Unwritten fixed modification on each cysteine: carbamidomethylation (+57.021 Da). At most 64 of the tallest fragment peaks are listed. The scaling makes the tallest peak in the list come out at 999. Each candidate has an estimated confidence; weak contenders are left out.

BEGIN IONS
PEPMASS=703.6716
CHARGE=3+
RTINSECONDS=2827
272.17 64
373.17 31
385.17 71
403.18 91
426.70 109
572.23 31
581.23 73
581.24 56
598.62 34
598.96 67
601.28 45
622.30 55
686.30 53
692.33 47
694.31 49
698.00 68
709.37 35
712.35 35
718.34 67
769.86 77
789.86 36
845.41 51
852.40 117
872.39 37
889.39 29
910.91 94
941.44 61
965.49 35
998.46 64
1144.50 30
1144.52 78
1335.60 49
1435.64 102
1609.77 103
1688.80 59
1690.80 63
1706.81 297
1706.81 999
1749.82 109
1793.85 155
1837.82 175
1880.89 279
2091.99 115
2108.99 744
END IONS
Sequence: LDSSPADSNSGLLPSSGHDPR (confident)
PTMs: none
Elemental formula: C86H137N27O35
Error: +7.5 ppm
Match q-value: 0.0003
Precursor neutral mass: 2107.993 Da
Residues the ladder does not order: S8-L12, P14-D19, P20-R21
Interpreted peaks: 2108.99 is precursor | 1706.81 is y17 | 1880.89 is y19 | 1837.82 is b19 | 1793.85 is y18 | 852.40 is y8 | 426.70 is y8^2+ | 1609.77 is y16 | 910.91 is b19-NH3^2+ | 403.18 is b4 | 1144.52 is b12 | 769.86 is y15^2+ | 581.23 is internal PSSGHD | 385.17 is b4-H2O | 698.00 is precursor-NH3^3+ | 598.96 is y18^3+ M+1 | 998.46 is y20^2+ | 272.17 is y2 | 1688.80 is y17-H2O | 686.30 is b7 | 845.41 is y17-NH3^2+ | 712.35 is y14^2+ | 965.49 is y9 | 598.62 is y18^3+ | 572.23 is internal PADSNS

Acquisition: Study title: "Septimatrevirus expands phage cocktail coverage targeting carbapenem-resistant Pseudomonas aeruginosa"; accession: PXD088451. The digesting enzyme was trypsin. MS instrument: timsTOF HT.